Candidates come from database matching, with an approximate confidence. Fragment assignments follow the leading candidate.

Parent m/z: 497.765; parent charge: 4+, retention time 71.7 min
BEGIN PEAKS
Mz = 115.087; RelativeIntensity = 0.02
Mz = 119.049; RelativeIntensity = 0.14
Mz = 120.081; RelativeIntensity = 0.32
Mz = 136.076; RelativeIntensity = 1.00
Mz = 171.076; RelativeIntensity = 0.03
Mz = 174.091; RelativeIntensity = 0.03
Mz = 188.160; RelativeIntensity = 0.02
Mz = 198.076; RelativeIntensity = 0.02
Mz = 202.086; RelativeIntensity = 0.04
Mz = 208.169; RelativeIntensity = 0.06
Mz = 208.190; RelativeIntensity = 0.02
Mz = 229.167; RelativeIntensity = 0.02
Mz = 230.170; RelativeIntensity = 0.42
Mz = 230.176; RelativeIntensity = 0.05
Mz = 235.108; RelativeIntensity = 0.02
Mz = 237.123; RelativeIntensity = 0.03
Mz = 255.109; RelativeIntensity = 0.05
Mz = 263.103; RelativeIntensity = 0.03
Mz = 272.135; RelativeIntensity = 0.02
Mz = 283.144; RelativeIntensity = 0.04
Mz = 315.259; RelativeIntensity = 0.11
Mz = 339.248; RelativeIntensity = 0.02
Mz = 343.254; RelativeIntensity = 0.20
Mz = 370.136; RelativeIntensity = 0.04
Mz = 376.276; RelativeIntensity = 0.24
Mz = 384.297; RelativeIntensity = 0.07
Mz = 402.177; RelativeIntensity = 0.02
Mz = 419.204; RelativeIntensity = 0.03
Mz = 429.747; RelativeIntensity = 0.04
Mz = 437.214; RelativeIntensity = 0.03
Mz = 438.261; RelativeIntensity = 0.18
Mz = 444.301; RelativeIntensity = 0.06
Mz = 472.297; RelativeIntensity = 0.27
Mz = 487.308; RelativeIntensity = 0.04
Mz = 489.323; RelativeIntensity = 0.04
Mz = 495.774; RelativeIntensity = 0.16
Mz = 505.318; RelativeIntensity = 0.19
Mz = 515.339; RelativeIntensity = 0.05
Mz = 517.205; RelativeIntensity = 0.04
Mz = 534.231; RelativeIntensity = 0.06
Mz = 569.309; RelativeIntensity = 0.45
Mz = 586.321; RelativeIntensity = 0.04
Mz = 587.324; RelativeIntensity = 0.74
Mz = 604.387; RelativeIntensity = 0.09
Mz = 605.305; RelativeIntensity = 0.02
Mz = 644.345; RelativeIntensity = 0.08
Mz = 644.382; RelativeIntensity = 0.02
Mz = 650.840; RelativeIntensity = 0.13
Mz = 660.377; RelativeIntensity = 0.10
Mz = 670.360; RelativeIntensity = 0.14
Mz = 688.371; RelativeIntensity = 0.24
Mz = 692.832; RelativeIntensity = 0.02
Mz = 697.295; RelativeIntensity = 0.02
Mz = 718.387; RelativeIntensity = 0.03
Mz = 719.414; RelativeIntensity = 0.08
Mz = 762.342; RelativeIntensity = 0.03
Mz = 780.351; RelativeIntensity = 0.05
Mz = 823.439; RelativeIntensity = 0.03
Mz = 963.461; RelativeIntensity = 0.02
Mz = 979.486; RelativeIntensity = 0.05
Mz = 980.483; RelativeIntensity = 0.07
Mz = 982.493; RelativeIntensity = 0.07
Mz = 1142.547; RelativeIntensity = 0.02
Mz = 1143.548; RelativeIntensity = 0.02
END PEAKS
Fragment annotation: 120.081 [imm(F)], 136.076 [imm(Y)], 230.170 [whole tag], 235.108 [internal FD-CO], 263.103 [internal FD], 272.135 [internal DR], 315.259 [a1], 343.254 [b1], 376.276 [y1], 419.204 [internal FDR], 429.747 [y5-NH3++], 438.261 [y5++], 444.301 [a2], 472.297 [b2], 487.308 [y2-H2O], 495.774 [y6++], 505.318 [y2], 534.231 [internal FDRD], 569.309 [y7++], 587.324 [b3], 604.387 [y3], 650.840 [y8++], 660.377 [a4], 670.360 [b4-H2O], 688.371 [b4], 692.832 [b9++], 719.414 [y4], 980.483 [b6-H2O]
Shortlist:
#1 [TMT6plex]-LEDTYFDRDVEK[TMT6plex] (confidence 99%)
Backbone bonds with an ion: 11 of 11
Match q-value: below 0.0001
From protein: Hydroxymethylglutaryl-CoA synthase, cytoplasmic (HMGCS1, Q01581)
Location: 306-317
Neutral mass: 1987.031 Da
Order not fixed by the main ion series: none

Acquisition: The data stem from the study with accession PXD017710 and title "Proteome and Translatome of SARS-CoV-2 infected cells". The sample was obtained from Homo sapiens. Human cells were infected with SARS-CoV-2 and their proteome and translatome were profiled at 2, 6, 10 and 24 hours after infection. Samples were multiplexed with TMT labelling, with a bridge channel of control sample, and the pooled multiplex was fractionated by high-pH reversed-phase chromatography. Recorded for this sample: run type: fraction series; material: cells; fraction: 2. Digested with trypsin. Data were collected with HCD fragmentation on Q Exactive HF.